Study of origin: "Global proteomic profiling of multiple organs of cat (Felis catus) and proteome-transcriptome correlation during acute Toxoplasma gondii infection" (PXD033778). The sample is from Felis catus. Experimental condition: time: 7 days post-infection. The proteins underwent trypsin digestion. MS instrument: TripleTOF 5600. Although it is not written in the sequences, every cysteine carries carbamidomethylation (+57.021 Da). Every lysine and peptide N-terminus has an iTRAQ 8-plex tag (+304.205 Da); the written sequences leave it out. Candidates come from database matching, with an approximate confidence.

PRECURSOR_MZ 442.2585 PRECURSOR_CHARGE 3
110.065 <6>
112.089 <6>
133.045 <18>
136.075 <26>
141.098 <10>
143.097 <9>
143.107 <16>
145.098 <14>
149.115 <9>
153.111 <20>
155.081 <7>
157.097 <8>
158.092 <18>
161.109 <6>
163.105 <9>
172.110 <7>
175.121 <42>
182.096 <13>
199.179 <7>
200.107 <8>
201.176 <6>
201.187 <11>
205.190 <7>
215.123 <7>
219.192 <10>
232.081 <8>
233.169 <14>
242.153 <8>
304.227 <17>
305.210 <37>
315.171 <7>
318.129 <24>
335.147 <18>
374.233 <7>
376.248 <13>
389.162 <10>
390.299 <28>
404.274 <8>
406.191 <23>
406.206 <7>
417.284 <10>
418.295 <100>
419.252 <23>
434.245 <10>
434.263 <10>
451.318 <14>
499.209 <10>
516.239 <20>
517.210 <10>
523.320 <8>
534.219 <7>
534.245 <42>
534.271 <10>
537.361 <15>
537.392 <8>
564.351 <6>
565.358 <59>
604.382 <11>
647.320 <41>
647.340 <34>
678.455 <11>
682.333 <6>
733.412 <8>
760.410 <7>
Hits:
- LFIIQACR (low)
- IFIIQACR (low)
I/L variants: identical fragment masses.
Assigned peaks for the first candidate: y1+ (175.121), y2+ (335.147), y3+ (406.191), y4+ (534.245), y5+ (647.320), y6+ (760.410), b1+ (418.295), b2+ (565.358), b3+ (678.455), y1-NH3+ (158.092), y2-NH3+ (318.129), y3-NH3+ (389.162), y4-NH3+ (517.210), a1+ (390.299), a2+ (537.361), intact tag (305.210)